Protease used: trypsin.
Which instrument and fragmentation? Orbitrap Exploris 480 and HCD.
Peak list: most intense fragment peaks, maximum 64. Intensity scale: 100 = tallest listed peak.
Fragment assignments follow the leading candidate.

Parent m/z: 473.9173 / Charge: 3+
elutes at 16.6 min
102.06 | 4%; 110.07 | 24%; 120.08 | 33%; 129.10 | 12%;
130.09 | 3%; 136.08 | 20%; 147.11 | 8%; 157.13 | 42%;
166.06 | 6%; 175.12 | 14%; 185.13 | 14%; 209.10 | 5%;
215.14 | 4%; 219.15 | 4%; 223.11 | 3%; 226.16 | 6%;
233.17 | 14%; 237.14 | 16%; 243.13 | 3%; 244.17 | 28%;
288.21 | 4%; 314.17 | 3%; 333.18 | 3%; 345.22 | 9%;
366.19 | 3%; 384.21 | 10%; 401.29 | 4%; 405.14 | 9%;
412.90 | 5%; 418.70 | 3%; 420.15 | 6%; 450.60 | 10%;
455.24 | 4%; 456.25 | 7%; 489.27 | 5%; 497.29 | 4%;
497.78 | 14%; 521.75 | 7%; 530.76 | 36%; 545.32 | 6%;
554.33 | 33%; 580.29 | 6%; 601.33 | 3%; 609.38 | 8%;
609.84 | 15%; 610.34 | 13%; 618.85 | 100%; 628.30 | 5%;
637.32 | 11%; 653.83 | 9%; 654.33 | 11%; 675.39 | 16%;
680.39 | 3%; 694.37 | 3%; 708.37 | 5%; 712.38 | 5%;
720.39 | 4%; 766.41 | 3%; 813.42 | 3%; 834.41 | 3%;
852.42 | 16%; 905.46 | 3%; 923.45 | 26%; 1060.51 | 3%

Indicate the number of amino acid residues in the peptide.
13 residues.

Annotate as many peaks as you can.
530.76 y10²⁺, 120.08 F immonium, 244.17 y2, 923.45 y9, 110.07 H immonium, 136.08 Y immonium, 852.42 y8, 233.17 a2, 129.10 y1-H2O, 654.33 y12²⁺ 13C, 637.32 y5, 384.21 internal-FVH, 653.83 y12²⁺, 345.22 y3, 147.11 y1, 521.75 y10-H2O²⁺, 456.25 y4-H2O, 580.29 y11²⁺, 226.16 y2-H2O, 712.38 b7, 708.37 y6, 102.06 E immonium, 455.24 internal-FVHA, 497.29 b4, 1060.51 y10, 694.37 b7-H2O, 130.09 y1-NH3, 834.41 y8-H2O

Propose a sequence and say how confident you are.
LFVHAGSAYETPK - secure

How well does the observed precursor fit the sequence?
We calculate m/z 473.9137, so the error is +7.5 ppm.

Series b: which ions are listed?
b4 and b7.

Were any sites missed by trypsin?
It has none.